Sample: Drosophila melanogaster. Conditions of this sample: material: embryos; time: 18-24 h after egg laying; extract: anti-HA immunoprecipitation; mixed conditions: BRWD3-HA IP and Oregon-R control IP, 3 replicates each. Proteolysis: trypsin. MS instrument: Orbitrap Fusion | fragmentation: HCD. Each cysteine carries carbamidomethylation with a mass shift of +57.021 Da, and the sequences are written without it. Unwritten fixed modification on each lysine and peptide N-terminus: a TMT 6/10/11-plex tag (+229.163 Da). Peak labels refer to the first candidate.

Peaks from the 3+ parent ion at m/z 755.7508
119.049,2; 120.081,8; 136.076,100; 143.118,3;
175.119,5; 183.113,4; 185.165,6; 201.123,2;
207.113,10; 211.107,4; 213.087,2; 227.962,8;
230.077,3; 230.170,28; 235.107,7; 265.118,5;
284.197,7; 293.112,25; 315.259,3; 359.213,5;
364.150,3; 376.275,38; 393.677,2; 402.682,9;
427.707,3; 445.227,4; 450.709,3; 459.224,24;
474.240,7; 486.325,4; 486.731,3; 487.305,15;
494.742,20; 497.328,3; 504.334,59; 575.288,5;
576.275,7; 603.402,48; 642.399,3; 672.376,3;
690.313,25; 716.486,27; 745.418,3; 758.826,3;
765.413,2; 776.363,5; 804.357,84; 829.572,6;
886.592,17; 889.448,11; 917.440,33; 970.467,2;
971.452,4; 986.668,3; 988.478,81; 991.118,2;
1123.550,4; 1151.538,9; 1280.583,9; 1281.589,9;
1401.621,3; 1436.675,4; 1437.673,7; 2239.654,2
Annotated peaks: 376.275: y(1)+ +K, 504.334: y(2)+ +Q, 603.402: y(3)+ +V, 716.486: y(4)+ +L, 829.572: y(5)+ +L, 886.592: y(6)+ +G, 359.213: b(1)+ +E, 474.240: b(2)+ +D, 575.288: b(3)+ +T, 690.313: b(4)+ +D, 804.357: b(5)+ +N, 917.440: b(6)+ +L, 988.478: b(7)+ +A, 1151.538: b(8)+ +Y, 1280.583: b(9)+ +E, 1436.675: b(11)+ +VG, 486.325: y(2)-H2O+, 487.305: y(2)-NH3+, 970.467: b(7)-H2O+, 971.452: b(7)-NH3+, 776.363: a(5)+, 889.448: a(6)+, 1123.550: a(8)+, 207.113: int AY-CO, 230.077: int DN, 235.107: int AY, 265.118: int YE-CO, 284.197: int GLL, 293.112: int YE, 364.150: int AYE, 136.076: immonium Y, 230.170: intact tag, 1281.589: b(9)+ M+1
Candidate sequences:
  EDTDNLAYEVGLLVQK: 0.99
Monoisotopic mass: 2264.2306 Da; Precursor mass error: -0.0 ppm; Intensity explained: 82%; Backbone bonds with an ion: 15 of 15; Protein: Phosphoacetylglucosamine mutase (nst, Q9VTZ4); Taxon: Drosophila melanogaster; Neutral mass: 2264.231 Da; Stretches of unproven order: none